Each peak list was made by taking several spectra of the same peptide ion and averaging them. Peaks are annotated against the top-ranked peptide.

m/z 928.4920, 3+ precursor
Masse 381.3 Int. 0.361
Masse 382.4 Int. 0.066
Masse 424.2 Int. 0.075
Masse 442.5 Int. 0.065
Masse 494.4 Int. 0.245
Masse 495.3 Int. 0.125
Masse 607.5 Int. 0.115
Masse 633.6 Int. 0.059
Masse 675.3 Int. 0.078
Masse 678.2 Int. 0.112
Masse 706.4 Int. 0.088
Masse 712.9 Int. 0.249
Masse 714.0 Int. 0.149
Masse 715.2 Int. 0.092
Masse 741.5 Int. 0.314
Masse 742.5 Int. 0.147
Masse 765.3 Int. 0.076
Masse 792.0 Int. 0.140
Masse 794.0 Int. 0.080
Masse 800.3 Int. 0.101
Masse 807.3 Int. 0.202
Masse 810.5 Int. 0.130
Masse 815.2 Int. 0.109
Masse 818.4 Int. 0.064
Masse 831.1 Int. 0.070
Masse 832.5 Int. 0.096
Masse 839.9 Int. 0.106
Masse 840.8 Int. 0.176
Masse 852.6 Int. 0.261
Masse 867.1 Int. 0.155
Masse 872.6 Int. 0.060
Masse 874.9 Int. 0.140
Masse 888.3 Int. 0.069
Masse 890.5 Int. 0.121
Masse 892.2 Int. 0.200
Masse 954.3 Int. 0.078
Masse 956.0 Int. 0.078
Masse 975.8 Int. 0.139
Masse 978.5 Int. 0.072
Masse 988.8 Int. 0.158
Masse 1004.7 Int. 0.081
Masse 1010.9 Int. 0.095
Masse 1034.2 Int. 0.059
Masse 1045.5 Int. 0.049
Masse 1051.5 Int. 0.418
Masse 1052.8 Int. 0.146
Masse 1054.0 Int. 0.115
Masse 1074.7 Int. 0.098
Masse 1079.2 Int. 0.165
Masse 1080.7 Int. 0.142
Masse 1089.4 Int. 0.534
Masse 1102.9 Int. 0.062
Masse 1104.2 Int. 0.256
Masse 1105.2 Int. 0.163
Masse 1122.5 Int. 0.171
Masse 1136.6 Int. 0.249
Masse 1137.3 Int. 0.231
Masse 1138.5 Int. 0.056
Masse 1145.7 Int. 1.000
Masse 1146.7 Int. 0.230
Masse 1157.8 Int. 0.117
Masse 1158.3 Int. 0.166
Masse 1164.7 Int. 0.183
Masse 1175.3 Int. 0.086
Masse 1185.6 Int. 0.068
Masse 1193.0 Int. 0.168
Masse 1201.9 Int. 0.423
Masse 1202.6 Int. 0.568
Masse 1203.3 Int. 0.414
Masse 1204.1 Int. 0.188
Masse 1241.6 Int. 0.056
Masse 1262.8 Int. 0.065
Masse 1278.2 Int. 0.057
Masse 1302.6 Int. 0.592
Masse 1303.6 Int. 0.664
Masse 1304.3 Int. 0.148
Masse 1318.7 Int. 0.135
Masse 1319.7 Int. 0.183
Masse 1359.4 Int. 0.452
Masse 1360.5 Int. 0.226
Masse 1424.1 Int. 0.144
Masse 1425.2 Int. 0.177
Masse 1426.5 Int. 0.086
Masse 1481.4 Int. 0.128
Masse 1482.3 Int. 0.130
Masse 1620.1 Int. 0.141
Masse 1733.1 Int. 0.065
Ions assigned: 381.3 [y3] | 494.4 [y4] | 607.5 [y5] | 678.2 [y6] | 807.3 [y7] | 1051.5 [y9] | 1164.7 [y10] | 712.9 [y12++] | 741.5 [y13++] | 840.8 [y15++] | 1122.5 [y20++] | 1157.8 [y21++] | 1278.2 [y24++] | 852.6 [y24+++] | 890.5 [y25+++] | 765.3 [b8] | 1203.3 [b12] | 1302.6 [b13] | 810.5 [b16++] | 1733.1 [b17] | 867.1 [b17++] | 1089.4 [b21++] | 1145.7 [b22++] | 1202.6 [b23++] | 1185.6 [b12-H2O] | 1136.6 [b22-H2O++] | 1241.6 [b24-H2O++] | 1193.0 [y22++ or b23-H2O++] | 382.4 [y3 13C]
What it could be:
- DILGAASHPIEVVGPYIEDEAIIPHK (0.99)
Mods: none
Calculated mass: 2782.4541 Da
Share of listed intensity explained: 47%
Source protein: Probable cytosine deaminase (SPCC965.14c, O59834)
Residues the ladder does not order: L3-A5, S7-H8, P9-E11, P15-Y16, E18-D19, P24-K26

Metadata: Taxon: Schizosaccharomyces pombe. Fragmentation = CID. Expect fragment mass errors of up to 0.5 m/z.